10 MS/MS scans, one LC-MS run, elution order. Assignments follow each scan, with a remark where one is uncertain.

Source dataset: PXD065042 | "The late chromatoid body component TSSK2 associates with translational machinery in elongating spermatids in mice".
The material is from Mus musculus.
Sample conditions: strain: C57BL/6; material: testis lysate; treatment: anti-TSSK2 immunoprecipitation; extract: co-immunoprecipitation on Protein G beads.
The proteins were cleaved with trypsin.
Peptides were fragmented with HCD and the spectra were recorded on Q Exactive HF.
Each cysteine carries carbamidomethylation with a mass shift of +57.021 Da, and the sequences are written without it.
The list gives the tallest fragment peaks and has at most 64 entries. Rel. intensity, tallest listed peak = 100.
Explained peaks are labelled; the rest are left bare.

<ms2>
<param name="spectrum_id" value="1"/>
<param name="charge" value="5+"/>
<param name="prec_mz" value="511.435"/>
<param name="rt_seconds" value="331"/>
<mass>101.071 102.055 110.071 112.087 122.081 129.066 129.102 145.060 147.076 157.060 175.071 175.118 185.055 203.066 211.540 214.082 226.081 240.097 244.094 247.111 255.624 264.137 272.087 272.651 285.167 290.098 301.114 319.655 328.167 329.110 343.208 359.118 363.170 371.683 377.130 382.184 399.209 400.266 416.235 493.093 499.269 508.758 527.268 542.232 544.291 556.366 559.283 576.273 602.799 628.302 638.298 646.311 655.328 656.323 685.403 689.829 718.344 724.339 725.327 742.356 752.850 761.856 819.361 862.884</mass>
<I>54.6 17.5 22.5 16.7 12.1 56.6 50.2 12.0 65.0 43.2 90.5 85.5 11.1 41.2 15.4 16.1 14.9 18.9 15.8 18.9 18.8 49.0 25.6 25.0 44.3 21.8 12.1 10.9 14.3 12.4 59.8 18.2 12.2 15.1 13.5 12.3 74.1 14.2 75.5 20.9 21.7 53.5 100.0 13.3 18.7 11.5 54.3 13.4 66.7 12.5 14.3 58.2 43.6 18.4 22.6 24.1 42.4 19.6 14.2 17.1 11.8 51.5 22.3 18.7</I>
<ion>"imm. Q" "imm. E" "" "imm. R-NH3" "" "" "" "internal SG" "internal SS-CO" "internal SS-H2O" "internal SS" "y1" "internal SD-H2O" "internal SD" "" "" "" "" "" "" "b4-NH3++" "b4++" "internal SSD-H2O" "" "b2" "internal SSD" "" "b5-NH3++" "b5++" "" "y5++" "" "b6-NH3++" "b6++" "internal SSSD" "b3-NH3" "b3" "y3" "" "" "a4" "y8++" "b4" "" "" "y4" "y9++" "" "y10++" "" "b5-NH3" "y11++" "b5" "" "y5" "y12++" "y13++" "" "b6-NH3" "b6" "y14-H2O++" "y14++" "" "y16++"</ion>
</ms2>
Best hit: RQNQQSSSDSGSSSTSEDERPKR (secure, 99%)
Monoisotopic mass: 2552.1447 Da
Intensity explained: 73%
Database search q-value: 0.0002

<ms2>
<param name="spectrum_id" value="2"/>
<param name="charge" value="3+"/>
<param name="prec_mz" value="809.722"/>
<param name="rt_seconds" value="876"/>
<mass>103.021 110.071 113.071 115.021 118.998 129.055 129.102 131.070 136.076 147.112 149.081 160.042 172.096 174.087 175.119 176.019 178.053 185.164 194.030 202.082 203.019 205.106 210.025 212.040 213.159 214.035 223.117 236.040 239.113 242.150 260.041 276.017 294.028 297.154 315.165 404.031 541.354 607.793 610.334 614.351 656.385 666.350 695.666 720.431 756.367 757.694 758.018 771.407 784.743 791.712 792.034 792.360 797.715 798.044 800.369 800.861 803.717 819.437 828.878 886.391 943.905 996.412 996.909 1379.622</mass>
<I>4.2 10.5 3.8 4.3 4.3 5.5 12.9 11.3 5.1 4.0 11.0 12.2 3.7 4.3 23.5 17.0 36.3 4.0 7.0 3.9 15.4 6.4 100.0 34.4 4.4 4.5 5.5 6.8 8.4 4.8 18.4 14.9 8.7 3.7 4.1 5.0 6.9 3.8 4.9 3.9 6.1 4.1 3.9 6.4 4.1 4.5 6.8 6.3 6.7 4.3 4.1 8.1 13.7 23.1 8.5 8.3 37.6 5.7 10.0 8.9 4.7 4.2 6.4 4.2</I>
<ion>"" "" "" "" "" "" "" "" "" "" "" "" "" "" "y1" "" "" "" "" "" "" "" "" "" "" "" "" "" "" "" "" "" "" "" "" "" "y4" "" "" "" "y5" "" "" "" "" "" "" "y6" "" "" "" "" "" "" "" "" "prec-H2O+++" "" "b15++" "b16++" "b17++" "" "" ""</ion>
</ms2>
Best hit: LGGDDEERESSLRPDDDRIPR (uncertain, 60%)

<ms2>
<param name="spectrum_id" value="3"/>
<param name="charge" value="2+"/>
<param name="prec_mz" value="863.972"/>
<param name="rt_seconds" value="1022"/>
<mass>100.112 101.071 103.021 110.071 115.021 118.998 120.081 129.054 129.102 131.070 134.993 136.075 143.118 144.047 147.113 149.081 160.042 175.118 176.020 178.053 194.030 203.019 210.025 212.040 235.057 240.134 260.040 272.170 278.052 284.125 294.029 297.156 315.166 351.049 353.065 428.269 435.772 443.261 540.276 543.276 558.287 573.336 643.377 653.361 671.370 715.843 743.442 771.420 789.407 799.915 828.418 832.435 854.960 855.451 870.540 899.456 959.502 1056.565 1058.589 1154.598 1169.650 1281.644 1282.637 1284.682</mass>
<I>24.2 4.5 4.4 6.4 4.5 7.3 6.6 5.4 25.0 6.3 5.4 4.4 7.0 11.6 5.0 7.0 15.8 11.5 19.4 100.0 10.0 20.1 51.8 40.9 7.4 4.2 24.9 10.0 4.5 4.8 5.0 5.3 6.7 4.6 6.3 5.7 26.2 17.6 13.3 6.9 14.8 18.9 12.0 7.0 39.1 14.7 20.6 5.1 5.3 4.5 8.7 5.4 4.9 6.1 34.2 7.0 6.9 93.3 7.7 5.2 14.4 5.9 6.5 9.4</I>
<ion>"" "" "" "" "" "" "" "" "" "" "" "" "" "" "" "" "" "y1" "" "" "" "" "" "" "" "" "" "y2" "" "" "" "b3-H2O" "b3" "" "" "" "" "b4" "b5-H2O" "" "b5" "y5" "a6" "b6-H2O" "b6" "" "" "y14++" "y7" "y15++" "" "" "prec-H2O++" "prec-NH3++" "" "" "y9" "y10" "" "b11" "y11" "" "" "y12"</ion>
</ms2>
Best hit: KGEKDIPGLTDTTVPR (secure, 99%)
Monoisotopic mass: 1725.9261 Da
Intensity explained: 34%
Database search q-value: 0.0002

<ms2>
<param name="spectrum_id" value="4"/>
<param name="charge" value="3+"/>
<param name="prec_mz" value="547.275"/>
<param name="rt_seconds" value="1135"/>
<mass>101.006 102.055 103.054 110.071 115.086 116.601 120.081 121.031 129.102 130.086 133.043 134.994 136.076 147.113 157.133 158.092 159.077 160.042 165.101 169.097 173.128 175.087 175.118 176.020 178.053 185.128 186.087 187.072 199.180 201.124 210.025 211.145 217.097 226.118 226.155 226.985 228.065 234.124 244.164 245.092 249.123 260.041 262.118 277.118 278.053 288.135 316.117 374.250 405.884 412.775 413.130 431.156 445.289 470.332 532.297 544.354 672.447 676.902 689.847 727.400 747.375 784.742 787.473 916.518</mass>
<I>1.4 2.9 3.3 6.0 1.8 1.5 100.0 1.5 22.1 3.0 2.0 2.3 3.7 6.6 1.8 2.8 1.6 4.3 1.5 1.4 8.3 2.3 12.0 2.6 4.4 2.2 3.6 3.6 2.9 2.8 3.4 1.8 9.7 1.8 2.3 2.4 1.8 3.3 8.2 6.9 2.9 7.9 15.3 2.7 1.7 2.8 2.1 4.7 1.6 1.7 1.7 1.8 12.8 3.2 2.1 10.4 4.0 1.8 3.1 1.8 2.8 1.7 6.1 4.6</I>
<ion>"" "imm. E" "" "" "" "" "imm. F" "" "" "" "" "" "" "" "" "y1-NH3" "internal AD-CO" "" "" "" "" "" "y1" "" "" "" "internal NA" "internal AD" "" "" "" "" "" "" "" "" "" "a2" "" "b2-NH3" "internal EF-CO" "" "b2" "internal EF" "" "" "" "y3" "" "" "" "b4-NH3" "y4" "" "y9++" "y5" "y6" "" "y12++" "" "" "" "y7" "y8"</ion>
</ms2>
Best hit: FNADEFEDKVAAKR (secure, 99%)
Monoisotopic mass: 1638.8002 Da
Intensity explained: 58%
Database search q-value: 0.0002

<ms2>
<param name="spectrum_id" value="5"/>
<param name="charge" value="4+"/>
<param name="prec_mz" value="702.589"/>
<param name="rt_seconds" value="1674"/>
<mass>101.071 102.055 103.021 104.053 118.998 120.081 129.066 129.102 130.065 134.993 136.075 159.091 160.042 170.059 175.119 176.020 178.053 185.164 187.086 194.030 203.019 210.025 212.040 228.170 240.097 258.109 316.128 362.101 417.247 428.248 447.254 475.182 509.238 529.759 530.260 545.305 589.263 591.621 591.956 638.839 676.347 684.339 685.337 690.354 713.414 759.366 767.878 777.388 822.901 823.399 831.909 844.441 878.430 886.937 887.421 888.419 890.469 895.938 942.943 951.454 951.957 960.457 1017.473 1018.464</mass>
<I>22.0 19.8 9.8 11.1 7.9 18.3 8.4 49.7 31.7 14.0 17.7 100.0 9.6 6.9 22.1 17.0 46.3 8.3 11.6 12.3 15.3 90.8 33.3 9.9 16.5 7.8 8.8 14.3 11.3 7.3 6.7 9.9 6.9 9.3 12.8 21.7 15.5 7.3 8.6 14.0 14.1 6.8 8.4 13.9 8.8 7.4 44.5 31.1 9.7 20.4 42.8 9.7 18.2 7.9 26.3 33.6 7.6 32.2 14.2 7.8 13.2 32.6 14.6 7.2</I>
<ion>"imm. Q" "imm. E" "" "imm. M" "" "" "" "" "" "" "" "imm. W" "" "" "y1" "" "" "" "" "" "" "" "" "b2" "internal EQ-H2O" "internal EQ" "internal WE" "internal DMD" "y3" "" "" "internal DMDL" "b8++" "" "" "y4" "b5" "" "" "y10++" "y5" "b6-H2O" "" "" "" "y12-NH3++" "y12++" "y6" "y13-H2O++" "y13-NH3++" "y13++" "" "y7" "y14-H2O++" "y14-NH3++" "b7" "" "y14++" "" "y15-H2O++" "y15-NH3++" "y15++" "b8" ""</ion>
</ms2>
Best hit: VKDMDLWEQQEEERITTMQLER (secure, 99%)
Monoisotopic mass: 2806.3266 Da
Intensity explained: 56%
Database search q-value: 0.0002

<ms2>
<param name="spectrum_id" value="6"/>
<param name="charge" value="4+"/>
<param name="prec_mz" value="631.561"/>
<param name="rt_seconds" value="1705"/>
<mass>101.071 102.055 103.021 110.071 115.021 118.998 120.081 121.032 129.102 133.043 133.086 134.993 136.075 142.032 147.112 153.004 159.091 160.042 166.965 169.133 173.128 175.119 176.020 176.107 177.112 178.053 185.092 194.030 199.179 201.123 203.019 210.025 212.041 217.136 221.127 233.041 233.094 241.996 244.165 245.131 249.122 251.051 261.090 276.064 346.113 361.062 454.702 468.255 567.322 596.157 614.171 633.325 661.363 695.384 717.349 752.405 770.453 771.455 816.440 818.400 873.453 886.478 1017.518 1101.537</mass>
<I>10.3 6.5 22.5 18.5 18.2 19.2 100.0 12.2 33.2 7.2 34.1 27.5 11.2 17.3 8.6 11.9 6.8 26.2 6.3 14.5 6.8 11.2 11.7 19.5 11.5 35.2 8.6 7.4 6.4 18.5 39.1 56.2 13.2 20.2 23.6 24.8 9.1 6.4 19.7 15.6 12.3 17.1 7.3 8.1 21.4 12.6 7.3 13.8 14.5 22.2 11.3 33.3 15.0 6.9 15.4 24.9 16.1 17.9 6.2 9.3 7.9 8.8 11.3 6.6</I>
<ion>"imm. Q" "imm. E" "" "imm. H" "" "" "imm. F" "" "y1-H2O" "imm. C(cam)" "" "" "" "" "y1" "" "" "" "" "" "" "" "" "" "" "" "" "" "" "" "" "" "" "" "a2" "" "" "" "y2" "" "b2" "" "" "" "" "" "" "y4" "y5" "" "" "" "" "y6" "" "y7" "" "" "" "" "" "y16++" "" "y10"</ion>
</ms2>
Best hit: FTCDVETLKQSIDSFGQVSHPK (probable, 90%)
Monoisotopic mass: 2522.2111 Da
Intensity explained: 29%
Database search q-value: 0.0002

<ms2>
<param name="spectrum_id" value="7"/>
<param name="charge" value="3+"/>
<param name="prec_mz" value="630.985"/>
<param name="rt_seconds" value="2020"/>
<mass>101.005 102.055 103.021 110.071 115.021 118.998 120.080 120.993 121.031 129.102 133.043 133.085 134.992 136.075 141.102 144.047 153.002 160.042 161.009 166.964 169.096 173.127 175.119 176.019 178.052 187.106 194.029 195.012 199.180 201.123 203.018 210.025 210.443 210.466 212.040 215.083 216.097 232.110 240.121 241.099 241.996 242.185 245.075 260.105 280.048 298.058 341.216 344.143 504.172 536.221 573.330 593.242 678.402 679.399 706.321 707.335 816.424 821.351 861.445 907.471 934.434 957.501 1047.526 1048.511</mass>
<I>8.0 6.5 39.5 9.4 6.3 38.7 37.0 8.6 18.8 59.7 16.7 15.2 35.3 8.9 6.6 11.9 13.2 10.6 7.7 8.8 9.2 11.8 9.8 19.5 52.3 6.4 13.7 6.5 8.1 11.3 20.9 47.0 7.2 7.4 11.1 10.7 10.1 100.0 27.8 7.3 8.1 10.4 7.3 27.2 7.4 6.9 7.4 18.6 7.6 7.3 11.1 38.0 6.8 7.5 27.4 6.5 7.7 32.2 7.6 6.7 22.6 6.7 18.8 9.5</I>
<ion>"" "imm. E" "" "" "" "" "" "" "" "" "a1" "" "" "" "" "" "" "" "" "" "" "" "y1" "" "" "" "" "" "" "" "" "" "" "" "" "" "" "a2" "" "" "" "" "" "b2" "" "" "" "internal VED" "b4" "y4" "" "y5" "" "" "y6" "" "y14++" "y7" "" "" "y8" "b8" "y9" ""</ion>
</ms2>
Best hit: CVEDVLKLIDIGNSCR (secure, 99%)
Monoisotopic mass: 1889.9339 Da
Intensity explained: 32%
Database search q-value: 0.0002

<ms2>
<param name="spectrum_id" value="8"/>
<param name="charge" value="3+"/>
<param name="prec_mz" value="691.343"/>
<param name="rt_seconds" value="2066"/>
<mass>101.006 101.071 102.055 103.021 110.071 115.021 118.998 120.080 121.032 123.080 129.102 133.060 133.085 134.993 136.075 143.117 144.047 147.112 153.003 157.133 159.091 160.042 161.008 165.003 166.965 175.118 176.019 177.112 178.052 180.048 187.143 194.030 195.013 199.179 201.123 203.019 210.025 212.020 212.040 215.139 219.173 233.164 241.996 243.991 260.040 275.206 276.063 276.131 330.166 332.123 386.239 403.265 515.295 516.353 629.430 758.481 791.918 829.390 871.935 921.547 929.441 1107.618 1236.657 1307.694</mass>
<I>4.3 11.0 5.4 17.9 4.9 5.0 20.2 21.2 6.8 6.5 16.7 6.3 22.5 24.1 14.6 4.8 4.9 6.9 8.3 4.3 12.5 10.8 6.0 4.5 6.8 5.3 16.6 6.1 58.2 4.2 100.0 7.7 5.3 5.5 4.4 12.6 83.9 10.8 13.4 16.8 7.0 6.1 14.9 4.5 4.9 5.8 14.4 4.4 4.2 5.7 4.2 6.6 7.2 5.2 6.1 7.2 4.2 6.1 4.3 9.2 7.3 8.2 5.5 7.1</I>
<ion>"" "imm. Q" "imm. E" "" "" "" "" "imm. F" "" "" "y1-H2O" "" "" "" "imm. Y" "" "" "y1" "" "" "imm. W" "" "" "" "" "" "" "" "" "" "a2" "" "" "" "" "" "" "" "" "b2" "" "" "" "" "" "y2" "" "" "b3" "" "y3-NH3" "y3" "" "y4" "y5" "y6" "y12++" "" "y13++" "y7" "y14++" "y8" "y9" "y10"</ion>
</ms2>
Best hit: TLDCFQAEWYELIQKK (secure, 99%)
Monoisotopic mass: 2071.0085 Da
Intensity explained: 38%
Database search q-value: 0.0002

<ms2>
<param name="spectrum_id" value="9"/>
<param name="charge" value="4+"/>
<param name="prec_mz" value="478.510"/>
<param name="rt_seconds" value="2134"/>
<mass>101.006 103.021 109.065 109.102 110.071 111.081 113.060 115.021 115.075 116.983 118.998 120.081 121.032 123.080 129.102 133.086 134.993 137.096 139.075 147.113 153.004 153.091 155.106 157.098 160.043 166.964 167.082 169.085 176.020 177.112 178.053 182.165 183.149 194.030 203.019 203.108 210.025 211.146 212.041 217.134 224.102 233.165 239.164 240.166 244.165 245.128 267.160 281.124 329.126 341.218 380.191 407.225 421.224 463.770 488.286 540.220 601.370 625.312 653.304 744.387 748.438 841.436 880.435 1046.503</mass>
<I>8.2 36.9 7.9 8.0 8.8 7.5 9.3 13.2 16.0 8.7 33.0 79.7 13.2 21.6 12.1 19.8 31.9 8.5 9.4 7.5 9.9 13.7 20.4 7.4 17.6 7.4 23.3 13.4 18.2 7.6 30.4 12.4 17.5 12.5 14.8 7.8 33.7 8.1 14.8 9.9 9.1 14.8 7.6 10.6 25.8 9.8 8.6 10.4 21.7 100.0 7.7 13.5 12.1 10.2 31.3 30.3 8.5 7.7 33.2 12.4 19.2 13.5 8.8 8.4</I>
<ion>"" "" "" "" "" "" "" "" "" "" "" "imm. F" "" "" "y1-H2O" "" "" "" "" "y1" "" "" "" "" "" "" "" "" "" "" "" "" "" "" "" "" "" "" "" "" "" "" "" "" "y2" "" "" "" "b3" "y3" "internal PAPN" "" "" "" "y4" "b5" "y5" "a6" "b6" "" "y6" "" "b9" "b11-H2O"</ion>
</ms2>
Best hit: CPAPNLLGGPSVFIFPPK (secure, 99%)
Monoisotopic mass: 1910.0124 Da
Intensity explained: 37%
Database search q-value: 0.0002

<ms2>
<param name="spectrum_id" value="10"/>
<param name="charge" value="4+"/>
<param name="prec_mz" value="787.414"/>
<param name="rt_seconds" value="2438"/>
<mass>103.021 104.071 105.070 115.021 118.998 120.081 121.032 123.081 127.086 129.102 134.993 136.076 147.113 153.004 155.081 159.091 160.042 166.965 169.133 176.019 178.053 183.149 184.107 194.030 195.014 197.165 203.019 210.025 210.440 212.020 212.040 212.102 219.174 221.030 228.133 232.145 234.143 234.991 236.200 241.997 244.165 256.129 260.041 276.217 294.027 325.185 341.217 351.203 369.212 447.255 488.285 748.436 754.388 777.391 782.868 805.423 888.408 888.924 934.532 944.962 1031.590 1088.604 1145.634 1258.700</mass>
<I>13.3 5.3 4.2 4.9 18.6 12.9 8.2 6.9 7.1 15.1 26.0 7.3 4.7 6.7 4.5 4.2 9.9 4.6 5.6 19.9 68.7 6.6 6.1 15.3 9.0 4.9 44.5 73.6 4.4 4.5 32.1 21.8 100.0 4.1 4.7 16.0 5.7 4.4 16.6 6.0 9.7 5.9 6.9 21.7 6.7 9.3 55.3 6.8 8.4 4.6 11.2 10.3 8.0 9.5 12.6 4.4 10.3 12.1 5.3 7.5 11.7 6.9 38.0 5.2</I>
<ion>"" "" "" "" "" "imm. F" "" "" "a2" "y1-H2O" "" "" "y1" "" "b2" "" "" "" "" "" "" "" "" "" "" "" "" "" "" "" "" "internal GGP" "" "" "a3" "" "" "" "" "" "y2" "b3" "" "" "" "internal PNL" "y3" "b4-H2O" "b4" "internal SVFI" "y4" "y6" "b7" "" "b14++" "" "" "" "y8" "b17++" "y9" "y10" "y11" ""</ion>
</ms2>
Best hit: GPTIKPCPPCKCPAPNLLGGPSVFIFPPK (secure, 99%)
Monoisotopic mass: 3145.6279 Da
Intensity explained: 30%
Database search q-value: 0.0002